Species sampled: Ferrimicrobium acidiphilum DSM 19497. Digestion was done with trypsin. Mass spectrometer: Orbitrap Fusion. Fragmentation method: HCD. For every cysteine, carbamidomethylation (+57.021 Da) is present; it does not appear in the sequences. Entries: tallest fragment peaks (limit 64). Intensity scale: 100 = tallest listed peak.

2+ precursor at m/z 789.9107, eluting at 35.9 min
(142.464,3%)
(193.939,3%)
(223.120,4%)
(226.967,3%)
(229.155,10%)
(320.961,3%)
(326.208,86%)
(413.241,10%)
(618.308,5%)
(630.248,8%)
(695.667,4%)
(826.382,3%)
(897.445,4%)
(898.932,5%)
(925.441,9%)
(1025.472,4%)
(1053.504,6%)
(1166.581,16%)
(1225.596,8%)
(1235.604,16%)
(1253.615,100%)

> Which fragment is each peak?
y2+ +PL	229.155
y3+ +P	326.208
y4+ +S	413.241
b6+	630.248
b9+ +PVV	925.441
b10+ +Q	1053.504
b11+ +L	1166.581
b12+ +S	1253.615
b12-H2O+	1235.604
b12-H2O++	618.308
a9+	897.445

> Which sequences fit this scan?
ADDRGDPVVQLSPPL
Reliability: confident, 99%

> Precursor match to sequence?
Theoretical m/z 789.9097; mass error +1.2 ppm.

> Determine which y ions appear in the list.
y2, y3 and y4.

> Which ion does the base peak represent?
Ion: b12+. m/z: 1253.615. Corresponds to the first 12 residues (ADDRGDPVVQLS), charge 1+.